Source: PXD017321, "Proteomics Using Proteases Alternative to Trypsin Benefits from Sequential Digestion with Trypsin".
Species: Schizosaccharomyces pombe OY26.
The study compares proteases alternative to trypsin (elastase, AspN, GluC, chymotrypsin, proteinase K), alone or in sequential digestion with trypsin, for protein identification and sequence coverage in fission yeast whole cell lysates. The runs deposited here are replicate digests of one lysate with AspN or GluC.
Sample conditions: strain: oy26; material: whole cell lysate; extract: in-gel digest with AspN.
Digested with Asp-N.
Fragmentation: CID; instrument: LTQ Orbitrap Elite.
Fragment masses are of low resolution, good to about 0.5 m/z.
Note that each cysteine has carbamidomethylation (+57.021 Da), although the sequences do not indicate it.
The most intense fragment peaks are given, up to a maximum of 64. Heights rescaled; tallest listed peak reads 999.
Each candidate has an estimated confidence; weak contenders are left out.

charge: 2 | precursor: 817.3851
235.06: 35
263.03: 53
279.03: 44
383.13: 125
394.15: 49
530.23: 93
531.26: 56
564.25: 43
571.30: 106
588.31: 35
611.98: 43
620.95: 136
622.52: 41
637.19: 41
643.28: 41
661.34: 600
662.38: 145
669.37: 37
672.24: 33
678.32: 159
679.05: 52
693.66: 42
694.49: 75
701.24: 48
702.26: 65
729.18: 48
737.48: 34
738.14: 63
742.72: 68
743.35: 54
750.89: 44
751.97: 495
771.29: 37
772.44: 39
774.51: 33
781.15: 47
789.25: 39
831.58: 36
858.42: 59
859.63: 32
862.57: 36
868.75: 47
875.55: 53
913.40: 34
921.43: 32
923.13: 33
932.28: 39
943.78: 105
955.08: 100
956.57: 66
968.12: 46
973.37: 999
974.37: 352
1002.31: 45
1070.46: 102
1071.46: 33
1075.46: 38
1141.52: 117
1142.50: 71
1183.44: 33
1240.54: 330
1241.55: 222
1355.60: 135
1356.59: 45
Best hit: DGFMIHSGQPAVDFI
Confidence: 0.99
PTMs: none; Chemical formula: C74H108N18O22S; Calculated monoisotopic mass: 1632.7606 Da; Share of listed intensity explained: 66%; Backbone bonds with an ion: 6 of 14; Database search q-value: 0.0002; Source protein: Small ribosomal subunit protein uS3 (rps3, O60128); Location: 156-170; Species: Schizosaccharomyces pombe; Stretches of unproven order: D1-H6, S7-Q9, P10-A11
Labelled peaks:
- 279.03: y2 +FI
- 394.15: y3 +D
- 661.34: y6 +PAV
- 701.24: b6
- 973.37: b9 +SGQ
- 1141.52: b11 +PA
- 571.30: b11^2
- 1240.54: b12 +V
- 620.95: b12^2
- 1355.60: b13 +D
- 678.32: b13^2
- 751.97: b14^2 +F
- 643.28: y6-18
- 772.44: y7-17
- 1070.46: b10 or y10
- 662.38: y6+i
- 974.37: b9+i
- 1142.50: b11+i
- 1241.55: b12+i
- 1356.59: b13+i